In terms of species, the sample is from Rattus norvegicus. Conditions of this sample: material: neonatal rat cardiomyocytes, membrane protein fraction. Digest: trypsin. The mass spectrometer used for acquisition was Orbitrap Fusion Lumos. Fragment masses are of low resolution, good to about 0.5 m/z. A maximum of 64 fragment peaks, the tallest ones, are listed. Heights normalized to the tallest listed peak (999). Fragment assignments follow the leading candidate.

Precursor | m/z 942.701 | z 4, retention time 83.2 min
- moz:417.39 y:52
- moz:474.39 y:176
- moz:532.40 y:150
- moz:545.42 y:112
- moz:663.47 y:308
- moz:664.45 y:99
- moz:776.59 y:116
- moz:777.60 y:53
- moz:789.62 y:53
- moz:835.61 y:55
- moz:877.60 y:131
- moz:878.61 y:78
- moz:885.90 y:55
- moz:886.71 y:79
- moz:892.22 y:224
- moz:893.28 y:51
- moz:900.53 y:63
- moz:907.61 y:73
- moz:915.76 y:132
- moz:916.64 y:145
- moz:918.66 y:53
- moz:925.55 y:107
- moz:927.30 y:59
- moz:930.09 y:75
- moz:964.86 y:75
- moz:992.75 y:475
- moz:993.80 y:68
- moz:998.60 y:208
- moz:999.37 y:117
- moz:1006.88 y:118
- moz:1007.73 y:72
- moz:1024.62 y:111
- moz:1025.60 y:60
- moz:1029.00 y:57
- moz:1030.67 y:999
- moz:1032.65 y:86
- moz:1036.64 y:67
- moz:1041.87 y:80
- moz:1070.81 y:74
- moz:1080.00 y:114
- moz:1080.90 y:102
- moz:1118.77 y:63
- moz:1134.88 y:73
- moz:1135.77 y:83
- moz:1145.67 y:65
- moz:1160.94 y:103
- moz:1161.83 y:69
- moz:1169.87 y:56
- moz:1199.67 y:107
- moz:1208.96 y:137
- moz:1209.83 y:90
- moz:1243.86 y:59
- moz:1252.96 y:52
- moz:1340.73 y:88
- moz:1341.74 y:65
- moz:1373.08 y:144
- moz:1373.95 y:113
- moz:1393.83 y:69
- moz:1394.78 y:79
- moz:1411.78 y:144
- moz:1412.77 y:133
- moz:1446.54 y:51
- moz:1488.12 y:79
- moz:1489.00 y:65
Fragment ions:
417.39  y3
532.40  y4
663.47  y5
776.59  y6
877.60  y7
1024.62  y8
900.53  b9
1006.88  b18++
1070.81  b19++
1208.96  b21++
892.22  b23+++
1373.08  b24++
915.76  b24+++
1446.54  b25++
1169.87  y19-H2O++
1030.67  b10-NH3
1394.78  b13-H2O
1199.67  b21-H2O++
1080.00  b28+++ or y27-H2O+++
664.45  y5 isotope
777.60  y6 isotope
878.61  y7 isotope
1025.60  y8 isotope
Possible identities:
* RLEGGSSNVFSMFEQTQIQEFKEAFTIMDQNR (confident)
Molecular formula: C163H251N45O54S2; Calculated monoisotopic mass: 3766.7719 Da; Bonds covered: 11 of 31; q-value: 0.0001